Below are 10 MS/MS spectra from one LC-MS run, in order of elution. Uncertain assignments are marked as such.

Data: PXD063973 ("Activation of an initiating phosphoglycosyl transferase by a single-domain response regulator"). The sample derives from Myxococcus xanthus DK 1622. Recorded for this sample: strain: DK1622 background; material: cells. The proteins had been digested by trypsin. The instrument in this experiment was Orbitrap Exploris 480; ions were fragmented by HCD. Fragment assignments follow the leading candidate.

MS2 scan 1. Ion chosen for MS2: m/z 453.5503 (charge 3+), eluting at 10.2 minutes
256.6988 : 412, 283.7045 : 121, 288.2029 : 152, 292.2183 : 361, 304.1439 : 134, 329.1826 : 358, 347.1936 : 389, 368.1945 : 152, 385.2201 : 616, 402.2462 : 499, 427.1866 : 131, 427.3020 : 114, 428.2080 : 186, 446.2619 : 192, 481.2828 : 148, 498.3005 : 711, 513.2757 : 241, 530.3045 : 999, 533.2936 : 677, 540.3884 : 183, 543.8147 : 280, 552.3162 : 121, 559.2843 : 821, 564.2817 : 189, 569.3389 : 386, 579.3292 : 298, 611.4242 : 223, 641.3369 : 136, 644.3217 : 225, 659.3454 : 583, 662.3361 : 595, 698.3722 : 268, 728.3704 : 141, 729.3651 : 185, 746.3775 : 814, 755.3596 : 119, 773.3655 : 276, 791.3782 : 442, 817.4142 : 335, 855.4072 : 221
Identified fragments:
564.2817: y4+
855.4072: y7+ +PGH
428.2080: y7++
Rank 1: LDSSTPGHPEYR
Match confidence: 45%
Alternatives: n/a

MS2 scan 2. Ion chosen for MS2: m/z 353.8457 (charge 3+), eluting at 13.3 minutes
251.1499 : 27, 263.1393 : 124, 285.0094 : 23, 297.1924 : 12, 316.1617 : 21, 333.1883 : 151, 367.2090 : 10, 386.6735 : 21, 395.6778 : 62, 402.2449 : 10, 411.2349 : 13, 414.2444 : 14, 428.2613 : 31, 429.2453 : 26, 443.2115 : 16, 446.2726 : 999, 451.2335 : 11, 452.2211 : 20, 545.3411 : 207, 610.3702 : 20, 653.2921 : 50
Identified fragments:
451.2335: y3+ +FER
653.2921: y5+ +SD
395.6778: y6++ +H
452.2211: y7++ +I
443.2115: b8++
386.6735: y6-H2O++
Rank 1: GVIHSDFER
Match confidence: 90%
Alternatives: n/a
Elemental formula: C46H70N14O15 | Precursor mass error: +0.7 ppm | Order not shown by the fragments: G1-V2, S5-D6, F7-E8

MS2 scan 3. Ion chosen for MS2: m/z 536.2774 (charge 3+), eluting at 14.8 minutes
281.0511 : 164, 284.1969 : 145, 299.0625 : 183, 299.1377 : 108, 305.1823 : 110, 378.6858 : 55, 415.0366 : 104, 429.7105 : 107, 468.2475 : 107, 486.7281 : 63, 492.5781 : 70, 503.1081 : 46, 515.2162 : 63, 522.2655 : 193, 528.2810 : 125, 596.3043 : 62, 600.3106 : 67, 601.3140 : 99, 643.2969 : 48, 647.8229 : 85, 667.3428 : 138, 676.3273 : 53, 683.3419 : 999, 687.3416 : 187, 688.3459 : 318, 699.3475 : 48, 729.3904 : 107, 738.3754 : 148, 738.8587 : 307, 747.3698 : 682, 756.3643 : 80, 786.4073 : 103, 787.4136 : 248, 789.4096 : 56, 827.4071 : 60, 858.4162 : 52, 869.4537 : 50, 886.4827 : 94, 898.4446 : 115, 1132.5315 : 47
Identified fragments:
305.1823: y3+ +ASK
468.2475: y4+ +Y
596.3043: y5+ +Q
667.3428: y6+ +A
738.3754: y7+ +A
647.8229: y12++
683.3419: y13++ +A
747.3698: y14++ +Q
756.3643: b7+
378.6858: b7++
869.4537: b8+ +L
687.3416: b13++
738.8587: y14-NH3++
Rank 1: IQAGRDDLAAQYASK
Match confidence: 99%
Alternatives: n/a
Elemental formula: C68H111N21O24 | Precursor mass error: -0.4 ppm | Order not shown by the fragments: G4-D7, S14-K15

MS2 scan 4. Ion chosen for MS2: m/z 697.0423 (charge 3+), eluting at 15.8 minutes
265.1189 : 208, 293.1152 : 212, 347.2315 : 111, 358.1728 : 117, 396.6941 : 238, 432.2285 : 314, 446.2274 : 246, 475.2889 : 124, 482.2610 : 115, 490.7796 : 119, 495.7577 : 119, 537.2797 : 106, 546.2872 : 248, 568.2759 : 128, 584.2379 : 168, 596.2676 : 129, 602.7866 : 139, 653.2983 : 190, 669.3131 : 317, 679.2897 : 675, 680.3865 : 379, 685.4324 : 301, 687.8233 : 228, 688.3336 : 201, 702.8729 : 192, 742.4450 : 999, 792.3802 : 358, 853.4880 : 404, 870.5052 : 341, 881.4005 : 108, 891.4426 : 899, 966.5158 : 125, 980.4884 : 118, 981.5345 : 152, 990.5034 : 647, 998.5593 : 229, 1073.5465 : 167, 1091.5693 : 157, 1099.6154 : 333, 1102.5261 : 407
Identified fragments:
347.2315: y3+ +VTK
475.2889: y4+ +Q
685.4324: y6+ +PI
742.4450: y7+ +G
870.5052: y8+ +Q
998.5593: y9+ +Q
1099.6154: y10+ +T
792.3802: b9+
396.6941: b9++
891.4426: b10+ +V
446.2274: b10++
990.5034: b11+ +V
495.7577: b11++
1091.5693: b12+ +T
546.2872: b12++
853.4880: y8-NH3+
981.5345: y9-NH3+
490.7796: y9-H2O++
1073.5465: b12-H2O+
537.2797: b12-H2O++
358.1728: internal TQQ
Rank 1: AGAQAGHQAVVTQQGPIQVTK
Match confidence: 90%
Alternatives: n/a
Elemental formula: C89H149N29O29 | Precursor mass error: -1.2 ppm | Order not shown by the fragments: A1-A9, P16-I17, V19-K21

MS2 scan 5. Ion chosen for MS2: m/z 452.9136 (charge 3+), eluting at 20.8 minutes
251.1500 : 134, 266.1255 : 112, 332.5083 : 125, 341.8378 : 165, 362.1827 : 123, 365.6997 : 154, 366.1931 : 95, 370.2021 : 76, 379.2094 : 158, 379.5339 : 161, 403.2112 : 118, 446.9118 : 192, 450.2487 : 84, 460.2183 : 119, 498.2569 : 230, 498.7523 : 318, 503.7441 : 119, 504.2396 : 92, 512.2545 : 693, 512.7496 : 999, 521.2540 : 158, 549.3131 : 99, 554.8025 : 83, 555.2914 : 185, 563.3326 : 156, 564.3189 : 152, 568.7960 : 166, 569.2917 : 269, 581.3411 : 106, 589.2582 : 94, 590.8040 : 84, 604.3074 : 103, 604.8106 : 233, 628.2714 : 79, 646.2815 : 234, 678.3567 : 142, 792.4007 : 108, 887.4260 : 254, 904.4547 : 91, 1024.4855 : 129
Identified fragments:
581.3411: y5+
904.4547: b8+
521.2540: b9++ +H
564.3189: y5-NH3+
460.2183: b4-NH3+
589.2582: b5-NH3+
646.2815: b6-NH3+
887.4260: b8-NH3+
1024.4855: b9-NH3+
512.2545: b9-H2O++
512.7496: b9-NH3++
568.7960: b10-H2O++
569.2917: b10-NH3++
604.3074: b11-H2O++
604.8106: b11-NH3++
446.9118: precursor-H2O+++
251.1500: internal HL
266.1255: internal QH
379.2094: internal IQH
450.2487: internal QHLA
Rank 1: QYKGEGIQHLAL
Match confidence: 90%
Alternatives: n/a
Elemental formula: C61H97N17O18 | Precursor mass error: -0.6 ppm | Order not shown by the fragments: Q1-I7, L10-L12

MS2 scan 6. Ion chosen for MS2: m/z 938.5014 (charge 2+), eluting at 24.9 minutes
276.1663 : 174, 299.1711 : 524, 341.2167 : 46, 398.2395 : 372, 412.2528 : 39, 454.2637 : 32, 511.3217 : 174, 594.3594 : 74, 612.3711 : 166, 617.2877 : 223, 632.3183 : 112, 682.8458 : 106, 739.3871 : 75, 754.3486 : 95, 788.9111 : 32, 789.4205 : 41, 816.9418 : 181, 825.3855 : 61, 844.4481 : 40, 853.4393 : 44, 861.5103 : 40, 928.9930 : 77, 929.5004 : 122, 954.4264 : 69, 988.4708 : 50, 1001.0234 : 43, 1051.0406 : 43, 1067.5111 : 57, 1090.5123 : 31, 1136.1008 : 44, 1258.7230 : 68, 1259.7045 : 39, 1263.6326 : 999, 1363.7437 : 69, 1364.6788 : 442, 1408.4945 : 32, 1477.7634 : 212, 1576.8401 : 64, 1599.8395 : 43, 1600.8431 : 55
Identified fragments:
276.1663: y2+ +TR
617.2877: y5+ +PED
754.3486: y6+ +H
825.3855: y7+ +A
954.4264: y8+ +E
1067.5111: y9+ +L
1263.6326: y11+ +PV
632.3183: y11++
1364.6788: y12+ +T
682.8458: y12++
1477.7634: y13+ +L
739.3871: y13++
1576.8401: y14+ +V
299.1711: b3+ +AVQ
398.2395: b4+ +V
511.3217: b5+ +L
612.3711: b6+ +T
1258.7230: b12+
1599.8395: b15+ +PED
594.3594: b6-H2O+
928.9930: precursor-H2O++
341.2167: internal QVL
929.5004: precursor-H2O++ isotope
1600.8431: b15+ isotope
Rank 1: AVQVLTPVLEAHPEDTR isolated at M+1
Match confidence: 99%
Alternatives: n/a
Elemental formula: C82H135N23O27 | Order not shown by the fragments: A1-Q3, P7-V8, P13-D15, T16-R17

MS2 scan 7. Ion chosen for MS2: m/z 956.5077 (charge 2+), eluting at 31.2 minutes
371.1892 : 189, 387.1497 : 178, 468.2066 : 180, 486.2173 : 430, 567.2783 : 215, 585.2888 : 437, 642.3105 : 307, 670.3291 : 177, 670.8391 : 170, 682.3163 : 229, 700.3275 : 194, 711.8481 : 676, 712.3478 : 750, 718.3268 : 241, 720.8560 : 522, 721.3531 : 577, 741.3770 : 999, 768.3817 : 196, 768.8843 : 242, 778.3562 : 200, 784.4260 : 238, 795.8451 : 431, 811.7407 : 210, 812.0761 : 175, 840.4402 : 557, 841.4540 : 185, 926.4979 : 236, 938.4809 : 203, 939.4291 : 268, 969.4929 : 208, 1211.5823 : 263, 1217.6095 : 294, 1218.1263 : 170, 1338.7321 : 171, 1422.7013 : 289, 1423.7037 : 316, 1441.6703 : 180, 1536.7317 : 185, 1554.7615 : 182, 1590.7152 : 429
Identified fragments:
371.1892: b4+
486.2173: b5+ +D
585.2888: b6+ +V
642.3105: b7+ +G
741.3770: b8+ +V
840.4402: b9+ +V
969.4929: b10+ +E
1211.5823: b12+ +QN
926.4979: y8-NH3+
468.2066: b5-H2O+
567.2783: b6-H2O+
1422.7013: b14-H2O+
1536.7317: b15-NH3+
387.1497: internal GVDD
1423.7037: b14-H2O+ isotope
Rank 1: VGVDDVGVVEQNQTLLVQ
Match confidence: 90%
Alternatives: n/a
Elemental formula: C82H138N22O30 | Precursor mass error: +3.1 ppm | Order not shown by the fragments: V1-D4, Q11-N12, Q13-Q18

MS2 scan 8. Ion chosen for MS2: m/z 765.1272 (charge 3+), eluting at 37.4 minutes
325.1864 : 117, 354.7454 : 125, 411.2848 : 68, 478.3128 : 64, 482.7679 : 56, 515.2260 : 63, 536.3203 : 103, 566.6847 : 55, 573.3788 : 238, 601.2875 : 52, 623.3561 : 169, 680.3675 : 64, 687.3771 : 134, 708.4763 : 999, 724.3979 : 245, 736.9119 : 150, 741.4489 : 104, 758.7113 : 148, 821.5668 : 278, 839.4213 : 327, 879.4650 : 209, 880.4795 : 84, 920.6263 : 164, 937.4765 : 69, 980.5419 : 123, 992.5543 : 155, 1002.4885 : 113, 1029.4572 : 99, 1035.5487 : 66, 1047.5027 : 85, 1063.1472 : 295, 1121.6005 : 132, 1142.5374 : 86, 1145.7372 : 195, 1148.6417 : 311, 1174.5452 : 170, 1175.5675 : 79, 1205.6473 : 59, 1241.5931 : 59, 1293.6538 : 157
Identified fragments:
708.4763: y6+
354.7454: y6++
821.5668: y7+ +L
411.2848: y7++
920.6263: y8+ +V
1145.7372: y10+ +PQ
573.3788: y10++
1063.1472: y19++
741.4489: y20+++ +P
1035.5487: b10+
1148.6417: b11+ +I
623.3561: b12++ +P
687.3771: b13++ +Q
736.9119: b14++ +V
325.1864: internal PQV
Rank 1: APPGLINKEDIPQVLPILPLR
Match confidence: 90%
Alternatives: n/a
Elemental formula: C107H181N27O28 | Precursor mass error: +1.2 ppm | Order not shown by the fragments: P3-D10, P16-R21

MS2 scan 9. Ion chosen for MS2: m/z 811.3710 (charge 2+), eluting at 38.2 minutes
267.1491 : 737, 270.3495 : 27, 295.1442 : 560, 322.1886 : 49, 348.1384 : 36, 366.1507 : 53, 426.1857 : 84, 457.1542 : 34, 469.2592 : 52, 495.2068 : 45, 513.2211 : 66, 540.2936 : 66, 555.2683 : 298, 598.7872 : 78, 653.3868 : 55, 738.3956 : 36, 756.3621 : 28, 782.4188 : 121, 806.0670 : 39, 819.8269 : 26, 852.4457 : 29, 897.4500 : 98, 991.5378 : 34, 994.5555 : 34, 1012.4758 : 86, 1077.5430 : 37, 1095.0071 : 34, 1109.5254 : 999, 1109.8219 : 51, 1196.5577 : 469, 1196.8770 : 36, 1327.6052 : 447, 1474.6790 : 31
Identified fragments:
322.1886: y2+ +FR
469.2592: y3+ +F
540.2936: y4+ +A
653.3868: y5+ +L
782.4188: y6+ +E
897.4500: y7+ +D
1012.4758: y8+ +D
1109.5254: y9+ +P
555.2683: y9++
1196.5577: y10+ +S
598.7872: y10++
1327.6052: y11+ +M
1474.6790: y12+ +F
295.1442: b2+ +FF
426.1857: b3+ +M
513.2211: b4+ +S
495.2068: b4-H2O+
267.1491: a2+
348.1384: internal FMS-H2O
366.1507: internal FMS
Rank 1: FFMSPDDELAFFR
Match confidence: 99%
Alternatives: n/a
Elemental formula: C77H104N16O21S | Precursor mass error: -0.5 ppm | Order not shown by the fragments: F12-R13

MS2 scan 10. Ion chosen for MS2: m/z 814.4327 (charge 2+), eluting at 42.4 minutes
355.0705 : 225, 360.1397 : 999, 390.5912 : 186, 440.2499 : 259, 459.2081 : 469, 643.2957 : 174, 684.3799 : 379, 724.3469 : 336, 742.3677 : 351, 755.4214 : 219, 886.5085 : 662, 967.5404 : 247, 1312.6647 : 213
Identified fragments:
886.5085: y8+
360.1397: b3+ +TEE
459.2081: b4+ +V
643.2957: b6+ +PS
742.3677: b7+ +V
1312.6647: b12+
724.3469: b7-H2O+
440.2499: internal PLTQ
684.3799: internal PLTQMI
Rank 1: TEEVPSVPLTQMIAL
Match confidence: 90%
Alternatives: n/a
Elemental formula: C72H122N16O24S | Precursor mass error: -1.8 ppm | Order not shown by the fragments: T1-E3, P5-S6, P8-M12, I13-L15